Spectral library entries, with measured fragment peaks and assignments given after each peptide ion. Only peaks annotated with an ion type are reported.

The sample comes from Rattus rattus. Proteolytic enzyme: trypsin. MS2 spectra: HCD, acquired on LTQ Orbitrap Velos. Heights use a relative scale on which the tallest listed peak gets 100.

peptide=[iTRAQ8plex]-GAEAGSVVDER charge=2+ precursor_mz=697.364
1) 102.055/17 <immonium E>
2) 112.087/15 <immonium R-NH3>
3) 158.092/29 <y1-NH3+>
4) 175.119/100 <y1+>
5) 286.151/13 <y2-H2O+>
6) 287.136/19 <y2-NH3+>
7) 304.161/100 <y2+>
8) 362.231/31 <b1+>
9) 405.274/10 <a2+>
10) 433.267/15 <b2+>
11) 562.310/18 <b3+>
How sure: high

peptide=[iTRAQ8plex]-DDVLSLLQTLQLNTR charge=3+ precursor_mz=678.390
1) 258.156/22 <y2-H2O+>
2) 305.208/16 <intact tag>
3) 390.210/22 <y3+>
4) 503.293/37 <y4+>
5) 535.262/45 <b2+>
6) 631.353/55 <y5+>
7) 634.332/79 <b3+>
8) 744.436/43 <y6+>
9) 747.413/34 <b4+>
10) 816.437/100 <b5-H2O+>
11) 834.449/48 <b5+>
12) 845.485/61 <y7+>
13) 929.522/51 <b6-H2O+>
14) 947.533/56 <b6+>
15) 955.530/28 <y8-H2O+>
16) 973.542/65 <y8+>
17) 1060.620/26 <b7+>
How sure: high

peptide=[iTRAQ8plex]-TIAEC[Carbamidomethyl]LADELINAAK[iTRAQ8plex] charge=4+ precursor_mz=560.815
1) 102.055/23 <immonium E>
2) 133.043/29 <immonium C(cam)>
3) 158.093/13 <NA-CO internal>
4) 186.088/12 <NA internal>
5) 187.072/21 <AD internal>
6) 201.088/15 <AE internal>
7) 243.134/9 <EL internal>
8) 245.078/37 <DE internal>
9) 246.128/15 <C[Carbamidomethyl]L-CO internal>
10) 274.123/9 <C[Carbamidomethyl]L internal>
11) 300.156/10 <LAD internal>
12) 305.210/12 <intact tag>
13) 316.115/29 <ADE internal>
14) 358.162/20 <DEL internal>
15) 406.258/55 <b1+>
16) 429.199/19 <LADE internal>
17) 451.315/100 <y1+>
18) 460.187/10 <C[Carbamidomethyl]LAD internal>
19) 491.348/10 <a2+>
20) 501.332/25 <b2-H2O+>
21) 519.342/80 <b2+>
22) 522.353/79 <y2+>
23) 590.380/70 <b3+>
24) 593.391/32 <y3+>
25) 690.406/11 <y4-NH3+>
26) 707.434/52 <y4+>
27) 719.423/59 <b4+>
28) 820.517/14 <y5+>
29) 879.454/48 <b5+>
30) 992.537/10 <b6+>
How sure: high

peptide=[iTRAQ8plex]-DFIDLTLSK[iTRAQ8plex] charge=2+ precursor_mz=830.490
1) 305.210/6 <intact tag>
2) 376.187/5 <FID internal>
3) 420.236/100 <b1+>
4) 451.315/17 <y1+>
5) 538.350/16 <y2+>
6) 539.308/19 <a2+>
7) 567.304/40 <b2+>
8) 651.438/7 <y3+>
9) 652.388/9 <a3+>
10) 680.388/18 <b3+>
11) 752.481/8 <y4+>
12) 795.416/60 <b4+>
13) 865.566/9 <y5+>
14) 908.501/15 <b5+>
15) 980.589/7 <y6+>
16) 991.537/14 <b6-H2O+>
17) 1009.547/7 <b6+>
How sure: high